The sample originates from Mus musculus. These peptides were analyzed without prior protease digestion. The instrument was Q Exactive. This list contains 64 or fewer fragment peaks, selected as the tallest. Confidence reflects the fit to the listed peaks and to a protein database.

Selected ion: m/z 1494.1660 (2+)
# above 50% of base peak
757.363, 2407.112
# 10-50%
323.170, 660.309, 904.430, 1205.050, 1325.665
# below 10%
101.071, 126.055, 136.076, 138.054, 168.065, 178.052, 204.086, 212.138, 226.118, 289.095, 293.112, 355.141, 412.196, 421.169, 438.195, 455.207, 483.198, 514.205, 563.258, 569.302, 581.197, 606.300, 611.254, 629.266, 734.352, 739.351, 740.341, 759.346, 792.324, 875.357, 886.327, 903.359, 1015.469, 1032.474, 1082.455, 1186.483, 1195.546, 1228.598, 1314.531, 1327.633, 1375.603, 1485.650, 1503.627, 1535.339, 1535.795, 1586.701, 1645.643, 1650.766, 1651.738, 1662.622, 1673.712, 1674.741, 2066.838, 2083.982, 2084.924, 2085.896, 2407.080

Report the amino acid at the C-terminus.
Lysine (K)

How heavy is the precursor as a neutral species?
2986.317 Da, from (m/z − 1.00728) × 2.

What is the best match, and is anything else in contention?
YEQC(cam)PPQPWQSTC(cam)PPVQFPPC(cam)QQK
Assignment confidence: confident

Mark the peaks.
| m/z | ion |
|---|---|
| 563.258 | y4 |
| 660.309 | y5 |
| 757.363 | y6 |
| 904.430 | y7 |
| 1032.474 | y8 |
| 1228.598 | y10 |
| 1325.665 | y11 |
| 2407.112 | y20 |
| 293.112 | b2 |
| 421.169 | b3 |
| 581.197 | b4 |
| 903.359 | b7 |
| 1186.483 | b9 |
| 740.341 | y6-NH3 |
| 1015.469 | y8-NH3 |
| 1195.546 | y20-NH3 2+ |
| 886.327 | b7-NH3 |
| 1645.643 | b13-NH3 |
| 2066.838 | b17-NH3 |
| 2407.080 | b20-H2O |
| 1485.650 | precursor-NH3 2+ |
| 226.118 | internal PQ |
| 289.095 | internal QC(cam) |
| 323.170 | internal PPQ |
| 355.141 | internal C(cam)PP |
| 412.196 | internal QPW |
| 483.198 | internal QC(cam)PP |
| 514.205 | internal PC(cam)QQ |
| 569.302 | internal PPVQF |
| 606.300 | internal PPQPW |
| 611.254 | internal PPC(cam)QQ |
| 101.071 | Imm-Q |
| 136.076 | Imm-Y |

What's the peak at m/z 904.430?
The m/z 904.430 peak is y7, meaning the last 7 residues (FPPCQQK), charge 1+.

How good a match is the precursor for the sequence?
Referenced to the computed m/z of 1494.1673, the error is -0.9 ppm.

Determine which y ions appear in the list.
y4, y5, y6, y7, y8, y10, y11 and y20.